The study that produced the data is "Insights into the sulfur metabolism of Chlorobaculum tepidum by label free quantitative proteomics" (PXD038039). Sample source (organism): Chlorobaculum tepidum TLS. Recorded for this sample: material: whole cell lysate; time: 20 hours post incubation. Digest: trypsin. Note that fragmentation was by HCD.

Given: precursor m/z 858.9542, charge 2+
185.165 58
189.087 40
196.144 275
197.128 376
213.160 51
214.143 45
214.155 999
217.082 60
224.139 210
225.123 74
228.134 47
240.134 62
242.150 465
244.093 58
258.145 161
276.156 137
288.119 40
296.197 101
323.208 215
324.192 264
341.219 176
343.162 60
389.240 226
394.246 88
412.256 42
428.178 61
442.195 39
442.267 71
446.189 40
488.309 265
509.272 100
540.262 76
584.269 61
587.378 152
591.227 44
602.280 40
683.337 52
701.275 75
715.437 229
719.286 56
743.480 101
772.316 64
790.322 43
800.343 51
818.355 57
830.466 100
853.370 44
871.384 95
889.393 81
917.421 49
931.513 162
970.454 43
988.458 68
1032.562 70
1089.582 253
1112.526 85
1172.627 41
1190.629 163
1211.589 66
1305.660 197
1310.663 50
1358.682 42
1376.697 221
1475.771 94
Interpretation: QIVAN[Deamidated]TGTTDGAVVLEK, 99%
Modifications: deamidation on N5
Precursor mass error: -0.2 ppm
Share of listed intensity explained: 73%
Cleavages seen: 13 of 16
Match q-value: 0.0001
Residues the ladder does not order: Q1-I2, G11-A12, E16-K17
Assignments:
214.155	a2
242.150	b2
488.309	y4
324.192	b3-NH3
1089.582	y11
715.437	y7
389.240	y3
1376.697	y14
323.208	b3-H2O
224.139	b2-H2O
1305.660	y13
341.219	b3
1190.629	y12
931.513	y9
258.145	y2-H2O
587.378	y5
276.156	y2
830.466	y8
509.272	b5-H2O
1475.771	y15
394.246	b4-H2O
1112.526	b12-H2O
225.123	b2-NH3
1032.562	y10
1211.589	b13-H2O
343.162	internal-DGAV
217.082	internal-N[Deamidated]T
185.165	internal-IV-CO
244.093	internal-DGA
213.160	internal-IV
1310.663	b14-H2O
228.134	internal-GAV
412.256	b4
1358.682	y14-H2O
1172.627	y12-H2O
189.087	internal-N[Deamidated]T-CO
288.119	internal-AN[Deamidated]T